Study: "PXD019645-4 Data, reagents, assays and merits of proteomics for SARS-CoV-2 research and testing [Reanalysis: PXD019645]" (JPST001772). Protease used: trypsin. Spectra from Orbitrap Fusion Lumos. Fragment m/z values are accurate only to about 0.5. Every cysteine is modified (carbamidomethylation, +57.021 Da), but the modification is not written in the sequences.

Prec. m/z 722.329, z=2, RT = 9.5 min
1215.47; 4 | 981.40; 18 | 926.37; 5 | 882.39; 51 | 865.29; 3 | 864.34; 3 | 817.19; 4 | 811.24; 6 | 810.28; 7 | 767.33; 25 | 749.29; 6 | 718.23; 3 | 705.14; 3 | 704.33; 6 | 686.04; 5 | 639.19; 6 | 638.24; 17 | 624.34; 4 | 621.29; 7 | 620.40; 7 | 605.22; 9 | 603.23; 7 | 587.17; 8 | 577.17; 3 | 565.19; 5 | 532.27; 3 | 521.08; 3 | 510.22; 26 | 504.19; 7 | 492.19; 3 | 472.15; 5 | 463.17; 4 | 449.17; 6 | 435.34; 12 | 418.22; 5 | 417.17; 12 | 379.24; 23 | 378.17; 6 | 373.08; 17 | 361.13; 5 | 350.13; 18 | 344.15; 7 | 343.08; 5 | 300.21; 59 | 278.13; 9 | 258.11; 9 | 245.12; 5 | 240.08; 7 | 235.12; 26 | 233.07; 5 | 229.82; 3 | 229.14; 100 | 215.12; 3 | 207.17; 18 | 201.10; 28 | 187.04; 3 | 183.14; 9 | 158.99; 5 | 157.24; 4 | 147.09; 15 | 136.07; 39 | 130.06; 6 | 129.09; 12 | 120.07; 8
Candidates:
1) IDAYVDEQMTMK | 99%
Formula: C61H98N14O22S2 | Calculated mass: 1442.6422 Da | Matched intensity: 62% | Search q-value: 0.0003
Assignments:
1215.47; 4 [y10] | 981.40; 18 [y8] | 926.37; 5 [unknown] | 882.39; 51 [y7] | 865.29; 3 [unknown] | 864.34; 3 [y7-H2O] | 817.19; 4 [unknown] | 811.24; 6 [unknown] | 810.28; 7 [unknown] | 767.33; 25 [y6] | 749.29; 6 [y6-H2O] | 718.23; 3 [unknown] | 705.14; 3 [unknown] | 704.33; 6 [unknown] | 686.04; 5 [unknown] | 639.19; 6 [y5 M+1] | 638.24; 17 [y5] | 624.34; 4 [unknown] | 621.29; 7 [y5-NH3] | 620.40; 7 [unknown] | 605.22; 9 [unknown] | 603.23; 7 [unknown] | 587.17; 8 [unknown] | 577.17; 3 [unknown] | 565.19; 5 [unknown] | 532.27; 3 [unknown] | 521.08; 3 [unknown] | 510.22; 26 [y4] | 504.19; 7 [unknown] | 492.19; 3 [y4-H2O] | 472.15; 5 [unknown] | 463.17; 4 [b4] | 449.17; 6 [unknown] | 435.34; 12 [a4] | 418.22; 5 [unknown] | 417.17; 12 [unknown] | 379.24; 23 [y3] | 378.17; 6 [unknown] | 373.08; 17 [unknown] | 361.13; 5 [y3-H2O] | 350.13; 18 [unknown] | 344.15; 7 [unknown] | 343.08; 5 [unknown] | 300.21; 59 [b3] | 278.13; 9 [y2] | 258.11; 9 [unknown] | 245.12; 5 [unknown] | 240.08; 7 [unknown] | 235.12; 26 [unknown] | 233.07; 5 [unknown] | 229.82; 3 [unknown] | 229.14; 100 [b2] | 215.12; 3 [unknown] | 207.17; 18 [unknown] | 201.10; 28 [a2] | 187.04; 3 [unknown] | 183.14; 9 [unknown] | 158.99; 5 [unknown] | 157.24; 4 [unknown] | 147.09; 15 [y1] | 136.07; 39 [immonium Y] | 130.06; 6 [unknown] | 129.09; 12 [y1-H2O] | 120.07; 8 [unknown]